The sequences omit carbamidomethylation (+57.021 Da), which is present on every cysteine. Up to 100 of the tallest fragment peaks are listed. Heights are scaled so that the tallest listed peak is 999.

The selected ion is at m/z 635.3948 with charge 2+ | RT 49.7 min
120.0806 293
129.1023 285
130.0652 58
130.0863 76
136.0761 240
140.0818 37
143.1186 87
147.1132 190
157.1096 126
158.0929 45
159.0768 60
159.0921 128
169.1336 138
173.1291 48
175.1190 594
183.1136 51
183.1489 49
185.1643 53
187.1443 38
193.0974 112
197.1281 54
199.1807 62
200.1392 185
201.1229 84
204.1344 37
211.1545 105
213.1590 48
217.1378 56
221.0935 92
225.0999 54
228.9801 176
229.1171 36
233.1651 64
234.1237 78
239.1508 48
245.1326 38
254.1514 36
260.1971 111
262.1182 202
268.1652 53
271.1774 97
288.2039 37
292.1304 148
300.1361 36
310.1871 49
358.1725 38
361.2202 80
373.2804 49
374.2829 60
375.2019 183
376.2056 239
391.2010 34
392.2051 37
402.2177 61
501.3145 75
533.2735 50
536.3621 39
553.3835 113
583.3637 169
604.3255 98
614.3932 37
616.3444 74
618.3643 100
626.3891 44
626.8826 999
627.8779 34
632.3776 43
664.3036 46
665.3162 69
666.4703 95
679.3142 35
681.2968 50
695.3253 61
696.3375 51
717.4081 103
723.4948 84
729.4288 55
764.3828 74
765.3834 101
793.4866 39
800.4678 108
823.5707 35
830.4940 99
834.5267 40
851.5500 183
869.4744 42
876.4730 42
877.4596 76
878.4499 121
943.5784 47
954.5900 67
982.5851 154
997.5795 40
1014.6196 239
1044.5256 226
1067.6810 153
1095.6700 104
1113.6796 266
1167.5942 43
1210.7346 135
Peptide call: RVALLIGQMLR [0.99]
Modifications: none | Formula: C56H104N18O13S | Monoisotopic mass: 1268.7751 Da | Mass error: -0.0 ppm | Backbone bonds with an ion: 10 of 10 | Order not shown by the fragments: none
Annotated peaks: 626.8826 [precursor-NH3++] | 175.1190 [y1+] | 1113.6796 [y10+] | 1014.6196 [y9+] | 851.5500 [b8+] | 982.5851 [b9+] | 1067.6810 [a10+] | 157.1096 [y1-H2O+] | 553.3835 [b5+] | 1095.6700 [b10+] | 717.4081 [y6+] | 830.4940 [y7+] | 604.3255 [y5+] | 271.1774 [y2-NH3+] | 666.4703 [b6+] | 723.4948 [b7+] | 954.5900 [a9+] | 402.2177 [y3-NH3+] | 310.1871 [b3-NH3+] | 239.1508 [b2-NH3+] | 943.5784 [y8+] | 158.0929 [y1-NH3+] | 626.3891 [precursor-H2O++] | 834.5267 [b8-NH3+] | 997.5795 [y9-NH3+] | 536.3621 [b5-NH3+] | 288.2039 [y2+]

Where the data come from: Recorded for this sample: organism: Metallosphaera javensis; material: whole cells; treatment: none (host monoculture). The protease here was trypsin. Spectra from Orbitrap Exploris 480, fragmentation method HCD.